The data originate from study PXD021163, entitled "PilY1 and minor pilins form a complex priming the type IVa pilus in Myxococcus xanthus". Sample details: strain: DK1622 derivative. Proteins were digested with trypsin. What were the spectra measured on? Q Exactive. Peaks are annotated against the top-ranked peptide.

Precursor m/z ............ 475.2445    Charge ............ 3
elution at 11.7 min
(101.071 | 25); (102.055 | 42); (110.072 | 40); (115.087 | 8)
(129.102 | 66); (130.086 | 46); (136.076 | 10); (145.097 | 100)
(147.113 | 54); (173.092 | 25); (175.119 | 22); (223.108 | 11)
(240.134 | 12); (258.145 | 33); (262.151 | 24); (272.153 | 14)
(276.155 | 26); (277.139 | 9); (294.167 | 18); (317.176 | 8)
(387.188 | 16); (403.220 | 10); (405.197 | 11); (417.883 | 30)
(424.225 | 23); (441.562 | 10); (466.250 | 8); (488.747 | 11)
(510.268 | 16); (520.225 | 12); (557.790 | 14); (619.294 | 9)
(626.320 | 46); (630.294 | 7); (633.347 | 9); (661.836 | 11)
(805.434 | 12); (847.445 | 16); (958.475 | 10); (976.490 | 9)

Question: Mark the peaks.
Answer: 147.113: y1, 276.155: y2, 405.197: y3, 520.225: y4, 619.294: y5, 958.475: y8, 557.790: y9 2+, 626.320: y10 2+, 417.883: y10 3+, 661.836: y11 2+, 441.562: y11 3+, 173.092: b2, 466.250: b4, 805.434: b7, 403.220: b7 2+, 510.268: b9 2+, 129.102: y1-H2O, 130.086: y1-NH3, 258.145: y2-H2O, 387.188: y3-H2O, 145.097: a2, 294.167: internal-HR, 102.055: Imm-E, 110.072: Imm-H

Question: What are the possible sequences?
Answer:
- TAHRPLEVDEEK [99%]